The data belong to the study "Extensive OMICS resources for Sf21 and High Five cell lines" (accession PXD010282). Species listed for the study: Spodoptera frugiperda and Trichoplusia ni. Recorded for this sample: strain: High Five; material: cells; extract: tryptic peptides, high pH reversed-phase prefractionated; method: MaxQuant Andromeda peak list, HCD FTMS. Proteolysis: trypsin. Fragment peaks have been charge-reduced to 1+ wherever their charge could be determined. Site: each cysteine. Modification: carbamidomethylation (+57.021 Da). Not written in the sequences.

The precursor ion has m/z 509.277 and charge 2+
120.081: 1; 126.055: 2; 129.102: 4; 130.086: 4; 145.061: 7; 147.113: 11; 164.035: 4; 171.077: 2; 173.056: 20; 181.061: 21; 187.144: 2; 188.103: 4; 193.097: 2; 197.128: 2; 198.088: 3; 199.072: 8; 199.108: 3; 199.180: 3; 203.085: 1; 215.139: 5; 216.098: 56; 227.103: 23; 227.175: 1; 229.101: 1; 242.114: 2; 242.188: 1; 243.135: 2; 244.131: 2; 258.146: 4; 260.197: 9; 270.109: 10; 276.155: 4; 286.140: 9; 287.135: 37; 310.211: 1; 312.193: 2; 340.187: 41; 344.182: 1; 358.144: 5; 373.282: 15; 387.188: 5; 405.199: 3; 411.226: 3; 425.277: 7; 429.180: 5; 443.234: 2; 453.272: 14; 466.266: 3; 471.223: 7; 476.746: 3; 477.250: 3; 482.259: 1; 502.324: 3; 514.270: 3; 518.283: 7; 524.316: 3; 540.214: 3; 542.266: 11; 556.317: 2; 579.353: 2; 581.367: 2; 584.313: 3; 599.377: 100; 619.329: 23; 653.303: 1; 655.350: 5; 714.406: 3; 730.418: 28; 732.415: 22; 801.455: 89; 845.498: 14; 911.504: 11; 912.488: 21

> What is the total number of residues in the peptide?
8 residues in total.

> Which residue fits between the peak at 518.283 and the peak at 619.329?
Between the peaks lies a gap of 101.046, matching threonine (T), for which the residue mass is 101.048.

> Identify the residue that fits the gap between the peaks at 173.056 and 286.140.
A difference of 113.084 is observed; it matches leucine or isoleucine (L/I), residue mass 113.084.

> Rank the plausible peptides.
1) (carb)-ELLTLEEK, probability 90%

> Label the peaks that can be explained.
mz,ion
129.102,y1-18
130.086,y1-17
145.061,a1
147.113,y1
173.056,b1
258.146,a2
276.155,y2
286.140,b2
387.188,y3-18
405.199,y3
482.259,b4-18
518.283,y4
619.329,y5
714.406,y6-18
732.415,y6
845.498,y7

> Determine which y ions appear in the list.
y1, y2, y3, y4, y5, y6 and y7.

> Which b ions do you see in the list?
b1 and b2.